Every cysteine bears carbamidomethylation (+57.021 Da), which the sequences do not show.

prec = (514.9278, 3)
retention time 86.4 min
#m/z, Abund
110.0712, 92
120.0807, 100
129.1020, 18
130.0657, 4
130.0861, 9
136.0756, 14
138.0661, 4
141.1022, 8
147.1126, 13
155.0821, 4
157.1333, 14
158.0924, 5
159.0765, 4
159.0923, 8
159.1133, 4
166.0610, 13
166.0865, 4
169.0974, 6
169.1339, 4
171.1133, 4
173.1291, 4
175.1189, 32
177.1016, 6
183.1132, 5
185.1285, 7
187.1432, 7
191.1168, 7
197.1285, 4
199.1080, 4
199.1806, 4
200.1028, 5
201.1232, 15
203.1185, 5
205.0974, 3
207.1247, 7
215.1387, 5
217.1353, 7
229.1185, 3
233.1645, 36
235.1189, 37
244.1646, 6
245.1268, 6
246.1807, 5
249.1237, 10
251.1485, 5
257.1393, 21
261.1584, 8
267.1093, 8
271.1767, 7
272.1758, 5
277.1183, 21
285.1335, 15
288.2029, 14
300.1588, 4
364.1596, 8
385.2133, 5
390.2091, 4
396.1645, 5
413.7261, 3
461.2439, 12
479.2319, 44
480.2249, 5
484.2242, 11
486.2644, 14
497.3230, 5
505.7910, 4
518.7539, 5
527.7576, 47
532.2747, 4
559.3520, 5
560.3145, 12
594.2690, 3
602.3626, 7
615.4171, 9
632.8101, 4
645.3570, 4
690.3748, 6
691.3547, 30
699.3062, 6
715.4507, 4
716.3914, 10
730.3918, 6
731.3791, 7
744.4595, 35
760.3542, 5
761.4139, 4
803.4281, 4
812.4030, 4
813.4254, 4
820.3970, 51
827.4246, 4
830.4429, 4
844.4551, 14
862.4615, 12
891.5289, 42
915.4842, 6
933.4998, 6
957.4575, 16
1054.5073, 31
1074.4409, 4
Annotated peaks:
m/z 175.1189: y1
m/z 461.2439: y4
m/z 560.3145: y5
m/z 691.3547: y6
m/z 820.3970: y7
m/z 957.4575: y8
m/z 479.2319: y8^2
m/z 1054.5073: y9
m/z 527.7576: y9^2
m/z 261.1584: b2
m/z 158.0924: y1-NH3
m/z 245.1268: y2-NH3
m/z 518.7539: y9-H2O^2
m/z 632.8101: b11-NH3^2
m/z 233.1645: a2
m/z 169.1339: internal VP-CO
m/z 171.1133: internal VA
m/z 197.1285: internal VP
m/z 200.1028: internal AQ
m/z 201.1232: internal EV-CO
m/z 207.1247: internal PH-CO
m/z 229.1185: internal EV
m/z 235.1189: internal PH
m/z 249.1237: internal FE-CO
m/z 267.1093: internal HE
m/z 277.1183: internal FE
m/z 364.1596: internal PHE
m/z 594.2690: internal PHEMV
m/z 110.0712: H immonium
m/z 120.0807: F immonium
Top hit: LFEVPHEMVAQSR
Estimated probability: 99%
Close rivals: n/a
Theoretical neutral mass: 1541.7660 Da | Precursor mass error: -2.9 ppm | Backbone bonds with an ion: 8 of 12 | Organism: Mus musculus | Stretches of unproven order: L1-F2, E3-V4, A10-S12

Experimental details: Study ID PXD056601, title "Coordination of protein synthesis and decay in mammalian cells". The sample originates from Mus musculus. Cleaved with trypsin. Instrument: Orbitrap Exploris 480; fragmentation: HCD.